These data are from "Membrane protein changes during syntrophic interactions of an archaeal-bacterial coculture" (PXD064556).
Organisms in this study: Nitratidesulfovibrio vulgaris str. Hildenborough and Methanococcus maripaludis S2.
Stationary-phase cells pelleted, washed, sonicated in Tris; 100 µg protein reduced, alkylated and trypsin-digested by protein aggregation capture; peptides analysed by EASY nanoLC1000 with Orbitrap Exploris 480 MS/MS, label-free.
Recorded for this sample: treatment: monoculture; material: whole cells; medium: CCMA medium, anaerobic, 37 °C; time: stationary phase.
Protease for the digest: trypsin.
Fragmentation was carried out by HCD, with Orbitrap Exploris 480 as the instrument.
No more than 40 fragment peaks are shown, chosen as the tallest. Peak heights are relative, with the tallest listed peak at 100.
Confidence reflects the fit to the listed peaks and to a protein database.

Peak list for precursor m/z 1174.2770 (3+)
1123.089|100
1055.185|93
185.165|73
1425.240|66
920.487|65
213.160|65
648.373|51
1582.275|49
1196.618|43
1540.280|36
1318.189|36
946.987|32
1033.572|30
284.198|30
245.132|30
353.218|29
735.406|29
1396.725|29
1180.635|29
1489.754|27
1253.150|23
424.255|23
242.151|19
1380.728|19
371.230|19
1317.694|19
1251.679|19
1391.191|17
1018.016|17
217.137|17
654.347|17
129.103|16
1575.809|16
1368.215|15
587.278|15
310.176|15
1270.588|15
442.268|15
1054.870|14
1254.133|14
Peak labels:
  1123.089 y19^2+
  185.165 a2
  1425.240 y25^2+
  920.487 y8
  213.160 b2
  648.373 y5
  1196.618 y20^2+
  1540.280 y27^2+
  1318.189 y22^2+ isotope
  1033.572 y9
  284.198 b3
  353.218 b4-H2O
  735.406 y6
  1396.725 y24^2+
  1180.635 y10
  1489.754 y26^2+
  1253.150 y21^2+
  424.255 b5-H2O
  242.151 internal-QL
  1380.728 y12
  371.230 b4
  1317.694 y22^2+
  1251.679 y11
  1018.016 y17^2+
  654.347 b7-H2O
  129.103 y1-H2O
  1575.809 y28^2+
  1368.215 y23^2+
  310.176 y2
  442.268 b5
Putative IDs:
1. LVASATEGGTELFPISYFEKEAFLGQSPQLYK (confidence 0.99)
Modifications: none
Elemental formula: C164H246N36O50
Precursor mass error: +7.9 ppm
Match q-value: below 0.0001
Organism: Methanococcus maripaludis
Observed mass: 3519.809 Da
Order not shown by the fragments: L1-V2, P14-I15, S16-K20, G25-Q26, P28-L30, Y31-K32